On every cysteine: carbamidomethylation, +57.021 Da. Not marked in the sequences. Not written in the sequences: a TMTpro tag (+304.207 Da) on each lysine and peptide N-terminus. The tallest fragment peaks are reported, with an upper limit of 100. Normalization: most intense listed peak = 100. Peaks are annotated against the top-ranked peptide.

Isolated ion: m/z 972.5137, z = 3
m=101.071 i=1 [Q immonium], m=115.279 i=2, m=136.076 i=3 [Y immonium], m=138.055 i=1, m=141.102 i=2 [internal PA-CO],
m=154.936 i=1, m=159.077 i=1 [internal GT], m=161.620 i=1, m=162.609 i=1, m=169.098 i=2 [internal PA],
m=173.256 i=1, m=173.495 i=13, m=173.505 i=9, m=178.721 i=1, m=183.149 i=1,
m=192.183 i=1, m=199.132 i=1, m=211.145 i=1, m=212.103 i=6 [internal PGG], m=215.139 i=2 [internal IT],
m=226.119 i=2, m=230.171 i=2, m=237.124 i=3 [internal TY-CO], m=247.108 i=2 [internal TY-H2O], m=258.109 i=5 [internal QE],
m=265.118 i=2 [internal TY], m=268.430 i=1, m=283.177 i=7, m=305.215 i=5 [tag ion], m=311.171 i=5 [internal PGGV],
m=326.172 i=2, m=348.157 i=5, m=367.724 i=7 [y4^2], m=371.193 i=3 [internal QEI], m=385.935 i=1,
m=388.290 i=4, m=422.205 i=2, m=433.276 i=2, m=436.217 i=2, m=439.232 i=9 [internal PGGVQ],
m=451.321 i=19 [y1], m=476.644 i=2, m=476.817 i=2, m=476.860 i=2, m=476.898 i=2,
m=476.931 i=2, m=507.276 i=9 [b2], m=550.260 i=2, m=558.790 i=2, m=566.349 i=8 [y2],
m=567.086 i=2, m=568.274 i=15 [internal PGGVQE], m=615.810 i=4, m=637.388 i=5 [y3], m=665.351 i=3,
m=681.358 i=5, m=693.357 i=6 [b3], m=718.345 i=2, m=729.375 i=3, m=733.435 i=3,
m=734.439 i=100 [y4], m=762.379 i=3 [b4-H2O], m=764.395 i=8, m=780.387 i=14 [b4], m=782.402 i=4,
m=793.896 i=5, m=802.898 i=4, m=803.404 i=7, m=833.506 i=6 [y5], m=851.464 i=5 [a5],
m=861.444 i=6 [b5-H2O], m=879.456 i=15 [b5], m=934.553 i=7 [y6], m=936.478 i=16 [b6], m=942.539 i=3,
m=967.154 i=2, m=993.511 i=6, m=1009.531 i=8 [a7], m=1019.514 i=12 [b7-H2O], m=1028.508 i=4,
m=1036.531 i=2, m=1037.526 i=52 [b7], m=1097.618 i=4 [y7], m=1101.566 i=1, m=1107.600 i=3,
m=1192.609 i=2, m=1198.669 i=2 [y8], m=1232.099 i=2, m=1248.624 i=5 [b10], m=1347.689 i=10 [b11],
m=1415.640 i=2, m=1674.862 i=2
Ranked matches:
1) SDWSVGTPGGVQEITYTVPADK (confidence 0.99)
Modifications: only the fixed ones; Calculated monoisotopic mass: 2914.5209 Da; Intensity explained: 71%; Bond coverage: 16 of 21; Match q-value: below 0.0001; Source protein: Far upstream element (FUSE) binding protein 3 (Fubp3, Q3TIX6); Location: 344-365; Measured neutral mass: 2914.519 Da

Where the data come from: Material from Mus musculus was analysed. Digestion was done with trypsin. Note that the data were acquired on Orbitrap Fusion with HCD fragmentation.